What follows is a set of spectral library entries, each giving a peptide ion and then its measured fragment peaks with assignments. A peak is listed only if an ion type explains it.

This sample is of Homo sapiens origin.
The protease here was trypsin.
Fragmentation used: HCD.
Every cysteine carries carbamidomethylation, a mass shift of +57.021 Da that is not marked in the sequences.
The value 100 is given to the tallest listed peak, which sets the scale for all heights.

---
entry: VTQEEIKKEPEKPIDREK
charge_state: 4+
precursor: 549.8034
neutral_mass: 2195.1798
mz: [101.071, 129.102, 173.128, 201.123, 230.113, 379.214, 432.257, 547.285, 556.309, 611.822, 612.326, 623.340, 666.029, 684.880, 685.380, 699.711, 739.405, 740.414, 757.420, 869.991, 934.512, 1111.610]
intensity: [15, 62, 52, 42, 23, 35, 12, 16, 29, 23, 25, 17, 26, 13, 13, 87, 10, 11, 100, 10, 20, 14]
label: ["Q immonium", "y1-H2O", "a2", "b2", "internal-TQ", "y6++", "y3", "y4", "y9++", "y10-H2O++", "y10-H2O++ isotope", "y15+++", "y16+++", "y11++", "y11++ isotope", "y17+++", "y6-H2O", "y12-NH3++", "y6", "y14++", "y15++", "y9"]
Reliability: high, 99%